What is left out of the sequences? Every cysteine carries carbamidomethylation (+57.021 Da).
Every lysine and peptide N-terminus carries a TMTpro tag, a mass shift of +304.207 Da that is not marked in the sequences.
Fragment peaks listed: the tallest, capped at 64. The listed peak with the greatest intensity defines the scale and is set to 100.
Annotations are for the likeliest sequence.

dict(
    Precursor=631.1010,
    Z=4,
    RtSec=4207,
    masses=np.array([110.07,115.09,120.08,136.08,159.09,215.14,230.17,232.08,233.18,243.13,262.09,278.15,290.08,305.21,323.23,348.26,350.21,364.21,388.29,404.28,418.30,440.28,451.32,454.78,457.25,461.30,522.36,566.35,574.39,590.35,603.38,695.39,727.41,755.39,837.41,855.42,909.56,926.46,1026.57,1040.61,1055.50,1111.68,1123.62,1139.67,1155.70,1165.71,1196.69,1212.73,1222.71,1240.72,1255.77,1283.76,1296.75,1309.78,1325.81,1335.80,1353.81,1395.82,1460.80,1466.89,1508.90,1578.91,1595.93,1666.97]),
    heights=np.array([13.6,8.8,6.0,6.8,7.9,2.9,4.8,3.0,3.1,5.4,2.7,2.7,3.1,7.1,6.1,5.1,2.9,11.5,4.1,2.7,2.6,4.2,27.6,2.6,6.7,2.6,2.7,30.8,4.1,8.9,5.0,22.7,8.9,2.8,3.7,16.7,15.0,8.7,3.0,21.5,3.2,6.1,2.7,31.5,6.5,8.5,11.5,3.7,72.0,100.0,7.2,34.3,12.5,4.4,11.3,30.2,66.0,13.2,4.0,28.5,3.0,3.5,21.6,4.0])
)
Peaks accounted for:
  215.14 TI internal
  232.08 AC internal
  243.13 LE internal
  262.09 CE-CO internal
  290.08 CE internal
  305.21 cleaved tag
  451.32 y_1
  566.35 y_2
  695.39 y_3
  837.41 y_4-H2O
  855.42 y_4
  909.56 b_3
  926.46 y_5
  1040.61 b_4
  1055.50 y_6
  1111.68 a_5
  1139.67 b_5
  1212.73 a_6
  1222.71 b_6-H2O
  1240.72 b_6
  1325.81 a_7
  1335.80 b_7-H2O
  1353.81 b_7
  1466.89 b_8
  1578.91 b_9-NH3
  1595.93 b_9
  1666.97 b_10
Suggested sequence: KGDMVTILEACEDK
Probability: 0.99
Modified residues: only the fixed ones; Error: -0.0 ppm; Share of listed intensity explained: 69%; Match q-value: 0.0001; Protein: Megakaryocyte-associated tyrosine-protein kinase (Matk, P41243); Residues: 30-43; Order not fixed by the main ion series: K1-D3

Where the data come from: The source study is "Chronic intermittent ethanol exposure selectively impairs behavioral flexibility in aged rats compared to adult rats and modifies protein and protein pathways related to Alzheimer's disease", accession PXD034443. Sample from Rattus norvegicus. Experimental condition: material: hippocampus; time: aged (70 weeks old at start); tmt mix: ethanol gavage and water gavage rats; fraction: 3. enzyme=trypsin. MS/MS acquired on Q Exactive HF.